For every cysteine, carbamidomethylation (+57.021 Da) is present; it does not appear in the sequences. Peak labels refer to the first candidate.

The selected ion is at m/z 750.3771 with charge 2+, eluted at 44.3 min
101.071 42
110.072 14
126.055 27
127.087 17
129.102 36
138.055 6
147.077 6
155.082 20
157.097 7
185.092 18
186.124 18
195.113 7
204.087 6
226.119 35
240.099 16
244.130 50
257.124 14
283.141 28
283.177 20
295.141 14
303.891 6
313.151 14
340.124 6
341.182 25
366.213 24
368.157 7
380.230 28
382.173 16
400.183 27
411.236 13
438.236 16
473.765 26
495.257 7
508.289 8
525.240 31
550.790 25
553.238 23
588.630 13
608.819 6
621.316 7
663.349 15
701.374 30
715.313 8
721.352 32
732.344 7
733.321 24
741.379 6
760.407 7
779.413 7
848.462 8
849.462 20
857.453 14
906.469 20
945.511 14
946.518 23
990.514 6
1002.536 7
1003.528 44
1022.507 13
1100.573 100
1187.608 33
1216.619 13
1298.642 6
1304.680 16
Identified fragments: 147.077 = y1 +Q, 244.130 = y2 +P, 341.182 = y3 +P, 438.236 = y4 +P, 495.257 = y5 +G, 721.352 = y7 +PQ(deam), 906.469 = y9 +GK, 1003.528 = y10 +P, 1100.573 = y11 +P, 550.790 = y11^2, 1187.608 = y12 +S, 185.092 = b2 +SP, 313.151 = b3 +Q, 400.183 = b4 +S, 779.413 = b8, 226.119 = y2-H2O, 1298.642 = y13-NH3, 295.141 = b3-H2O, 382.173 = b4-H2O, 157.097 = a2, 741.379 = prec-H2O^2, 127.087 = int PG-CO, 155.082 = int PG, 186.124 = int GK, 195.113 = int PP, 283.177 = int PGK, 380.230 = int PPGK, 101.071 = immonium Q
Proposed peptide: SPQSPPGKPQ(deam)GPPPQ (confident, 99%)
Modified residues: deamidation on Q10
Molecular formula: C66H102N18O22
Matched intensity: 55%
Cleavages seen: 11 of 14
Measured neutral mass: 1498.740 Da

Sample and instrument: The sample originates from Homo sapiens. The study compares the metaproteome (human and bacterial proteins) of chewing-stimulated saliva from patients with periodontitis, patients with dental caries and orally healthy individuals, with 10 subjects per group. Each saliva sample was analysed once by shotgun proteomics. The sample: material: stimulated saliva; extract: LysC and trypsin digest; method: nano-LC C18 reversed phase, Q Exactive HF, top12 DDA HCD. Note that fragmentation was by HCD.